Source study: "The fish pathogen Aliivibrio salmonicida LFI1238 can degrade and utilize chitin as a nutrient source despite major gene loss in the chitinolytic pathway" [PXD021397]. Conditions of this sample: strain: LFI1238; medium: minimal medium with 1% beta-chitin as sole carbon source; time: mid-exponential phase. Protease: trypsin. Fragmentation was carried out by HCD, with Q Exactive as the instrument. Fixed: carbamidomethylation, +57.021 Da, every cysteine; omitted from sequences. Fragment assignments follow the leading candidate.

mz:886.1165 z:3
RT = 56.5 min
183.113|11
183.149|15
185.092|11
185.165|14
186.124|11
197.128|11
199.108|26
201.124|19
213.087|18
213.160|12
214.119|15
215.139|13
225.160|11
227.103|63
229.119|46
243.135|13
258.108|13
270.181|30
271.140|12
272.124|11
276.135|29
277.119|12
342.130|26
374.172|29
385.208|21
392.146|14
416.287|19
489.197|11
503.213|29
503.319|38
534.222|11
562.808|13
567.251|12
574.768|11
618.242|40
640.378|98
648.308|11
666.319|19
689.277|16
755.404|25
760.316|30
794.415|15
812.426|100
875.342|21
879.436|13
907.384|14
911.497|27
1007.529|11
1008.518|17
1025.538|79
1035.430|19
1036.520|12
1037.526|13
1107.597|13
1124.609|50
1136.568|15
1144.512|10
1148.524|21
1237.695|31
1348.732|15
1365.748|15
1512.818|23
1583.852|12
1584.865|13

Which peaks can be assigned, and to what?
416.287 (y4+), 503.319 (y5+), 640.378 (y6+), 755.404 (y7+), 812.426 (y8+), 911.497 (y9+), 1025.538 (y10+), 1124.609 (y11+), 562.808 (y11++), 1237.695 (y12+), 1365.748 (y13+), 1512.818 (y14+), 1583.852 (y15+), 1136.568 (y21++), 270.181 (b3+), 385.208 (b4+), 1144.512 (b11+), 794.415 (y8-H2O+), 1007.529 (y10-H2O+), 1008.518 (y10-NH3+), 1348.732 (y13-NH3+), 185.092 (internal DP-CO), 185.165 (internal VI-CO), 186.124 (internal VN-CO), 199.108 (internal PE-CO), 201.124 (internal ID-CO), 213.087 (internal DP), 213.160 (internal VI), 214.119 (internal VN), 227.103 (internal PE), 229.119 (internal ID), 258.108 (internal DAA), 271.140 (internal NVG), 272.124 (internal VGD), 276.135 (internal FQ), 277.119 (internal EF), 342.130 (internal DPE), 374.172 (internal PEF), 392.146 (internal FED), 489.197 (internal DPEF), 503.213 (internal PEFE), 618.242 (internal PEFED), 689.277 (internal PEFEDA), 1584.865 (y15+ 13C)

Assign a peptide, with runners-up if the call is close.
GVIDPEFEDAAFQLVNVGDHSGLVK
Match confidence: confident, 99%

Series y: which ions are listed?
y4, y5, y6, y7, y8, y9, y10, y11, y12, y13, y14, y15 and y21.

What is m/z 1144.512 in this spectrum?
m/z 1144.512 is assigned as b11+, that is, the first 11 residues (GVIDPEFEDAA), charge 1+.